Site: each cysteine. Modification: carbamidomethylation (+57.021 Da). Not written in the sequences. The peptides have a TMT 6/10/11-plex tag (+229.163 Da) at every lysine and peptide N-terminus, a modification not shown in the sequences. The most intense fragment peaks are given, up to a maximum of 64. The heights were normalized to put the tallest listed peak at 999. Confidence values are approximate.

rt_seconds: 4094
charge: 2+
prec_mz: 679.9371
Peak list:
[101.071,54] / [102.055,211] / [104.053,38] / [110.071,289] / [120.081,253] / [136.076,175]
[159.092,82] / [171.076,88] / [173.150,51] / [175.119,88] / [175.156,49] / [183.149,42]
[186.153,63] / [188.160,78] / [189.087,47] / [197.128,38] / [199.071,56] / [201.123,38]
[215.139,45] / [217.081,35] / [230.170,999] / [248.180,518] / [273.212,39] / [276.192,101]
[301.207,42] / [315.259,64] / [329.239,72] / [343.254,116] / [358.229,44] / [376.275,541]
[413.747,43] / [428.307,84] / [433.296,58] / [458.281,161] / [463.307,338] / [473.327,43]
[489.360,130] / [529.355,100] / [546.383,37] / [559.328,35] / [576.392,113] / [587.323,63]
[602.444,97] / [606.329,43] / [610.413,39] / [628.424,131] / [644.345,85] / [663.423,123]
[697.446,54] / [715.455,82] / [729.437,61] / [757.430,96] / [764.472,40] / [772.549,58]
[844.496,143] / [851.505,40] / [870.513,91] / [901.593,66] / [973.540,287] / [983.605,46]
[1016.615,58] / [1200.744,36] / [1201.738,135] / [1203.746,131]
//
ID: LDEGILLK
Assignment confidence: 0.99
Mods: only the fixed ones | Calculated mass: 1357.8586 Da | Precursor error: +0.7 ppm | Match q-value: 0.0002 | Protein: Hexokinase-2 (hk2, A0A669ED38) | Measured neutral mass: 1357.860 Da | Order taken from the database: none
Ions assigned: 102.055 E immonium; 230.170 cleaved tag; 315.259 a1; 343.254 b1; 376.275 y1; 458.281 b2; 489.360 y2; 559.328 a3; 587.323 b3; 602.444 y3; 644.345 b4; 729.437 a5; 757.430 b5; 772.549 y5; 870.513 b6; 901.593 y6; 983.605 b7; 1016.615 y7
Looks chimeric with: VVTVSEELTSTSLSK [z=3] - 428.307 b2; 463.307 y2; 529.355 b3; 576.392 y3; 628.424 b4; 663.423 y4; 715.455 b5; 764.472 y5; 844.496 b6; 851.505 y6; 973.540 b7

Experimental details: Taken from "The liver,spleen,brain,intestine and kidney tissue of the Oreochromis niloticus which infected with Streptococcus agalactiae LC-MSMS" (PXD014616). The sample under study is from Oreochromis niloticus niloticus. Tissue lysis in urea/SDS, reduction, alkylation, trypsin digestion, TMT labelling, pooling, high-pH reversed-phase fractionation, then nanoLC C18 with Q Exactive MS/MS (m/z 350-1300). Digestion enzyme: trypsin. Instrument used: Q Exactive. Fragmentation used: HCD.